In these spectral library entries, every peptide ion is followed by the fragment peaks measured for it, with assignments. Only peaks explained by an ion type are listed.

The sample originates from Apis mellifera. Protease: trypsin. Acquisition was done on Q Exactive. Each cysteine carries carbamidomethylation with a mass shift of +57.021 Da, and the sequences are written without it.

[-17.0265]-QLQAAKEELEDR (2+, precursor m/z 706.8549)
158.092	24	y1-NH3
172.108	10	int(QA-CO)
175.119	311	y1
197.128	108	a2
200.103	25	int(QA)
200.139	60	int(AK)
207.112	12	b2-H2O
225.123	130	b2
242.150	51	int(LQ)
259.092	10	int(EE)
273.118	30	y2-NH3
290.145	218	y2
325.187	34	a3
336.152	10	b3-NH3
353.181	999	b3
396.223	13	a4
407.192	11	b4-NH3
419.185	35	y3
424.219	346	b4
495.253	93	b5
532.272	168	y4
586.284	22	y10-NH3++
594.795	17	y10++
643.305	57	y5-H2O
661.315	286	y5
698.345	20	parent-NH3++
734.378	36	b7-H2O
752.384	67	b7
772.348	124	y6-H2O
790.357	699	y6
881.426	51	b8
900.443	17	y7-H2O
901.422	17	y7-NH3
918.451	778	y7
972.464	16	y8-NH3
989.488	589	y8
1060.526	533	y9
1238.597	12	b11
1412.698	768	parent
Confidence: very high, 99%

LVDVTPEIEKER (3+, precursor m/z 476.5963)
171.113	13	int(TP-CO)
173.128	19	int(VT-CO)
175.119	66	y1
185.165	285	a2
187.108	220	int(VD-CO)
199.107	50	int(TP)
201.124	31	int(VT)
213.159	45	b2
215.102	140	int(VD)
227.102	61	int(PE)
316.147	27	int(DVT)
393.210	18	y6-H2O++
402.216	12	y6++
432.256	56	y3
561.297	79	y4
674.382	207	y5
726.366	11	int(PEIEKE)
785.411	20	y6-H2O
803.427	152	y6
883.449	25	y7-NH3
900.477	999	y7
983.514	34	y8-H2O
1001.522	217	y8
Confidence: very high, 99%

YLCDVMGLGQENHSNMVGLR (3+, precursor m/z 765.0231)
133.043	128	immonium C(cam)
136.076	999	immonium Y
175.120	186	y1
249.160	750	a2
276.064	328	int(CD)
277.154	134	b2
345.224	78	y3
375.133	257	int(CDV)
389.149	98	int(LCD)
747.375	151	y14-H2O++
776.405	527	y7
913.460	307	y8
1027.505	149	y9
1156.544	124	y10
1341.620	464	y12
1511.722	118	y14
1642.769	347	y15
Confidence: very high, 99%